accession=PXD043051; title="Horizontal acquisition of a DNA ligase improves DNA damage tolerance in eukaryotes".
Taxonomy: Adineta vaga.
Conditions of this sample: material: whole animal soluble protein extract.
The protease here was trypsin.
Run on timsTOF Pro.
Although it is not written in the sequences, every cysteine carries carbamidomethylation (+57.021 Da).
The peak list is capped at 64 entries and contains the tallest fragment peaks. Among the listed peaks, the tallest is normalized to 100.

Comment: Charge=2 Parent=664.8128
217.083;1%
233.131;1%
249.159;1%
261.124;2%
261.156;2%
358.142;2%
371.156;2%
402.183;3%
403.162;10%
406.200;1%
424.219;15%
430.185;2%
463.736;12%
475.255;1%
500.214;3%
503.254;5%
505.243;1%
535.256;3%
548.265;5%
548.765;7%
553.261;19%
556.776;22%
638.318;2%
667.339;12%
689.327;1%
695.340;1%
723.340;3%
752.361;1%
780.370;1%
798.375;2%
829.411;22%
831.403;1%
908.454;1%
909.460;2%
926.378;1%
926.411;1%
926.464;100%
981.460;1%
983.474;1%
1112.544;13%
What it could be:
1. SEWPYIEYGGK 0.99
Modified residues: none
Molecular formula: C63H85N13O19
Theoretical neutral mass: 1327.6085 Da
Intensity explained: 86%
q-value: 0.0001
Precursor neutral mass: 1327.611 Da
Peak labels: b2 at 217.083 | internal-PY-CO at 233.131 | internal-PY at 261.124 | y3 at 261.156 | b3 at 403.162 | y7-H2O²⁺ at 406.200 | y4 at 424.219 | y8²⁺ at 463.736 | b4 at 500.214 | internal-PYIE at 503.254 | y5-H2O at 535.256 | y9-NH3²⁺ at 548.265 | y9-NH3²⁺ iso1 at 548.765 | y5 at 553.261 | y9²⁺ at 556.776 | internal-PYIEYG at 723.340 | y7 at 829.411 | y8-H2O at 908.454 | y8 at 926.464 | y9 at 1112.544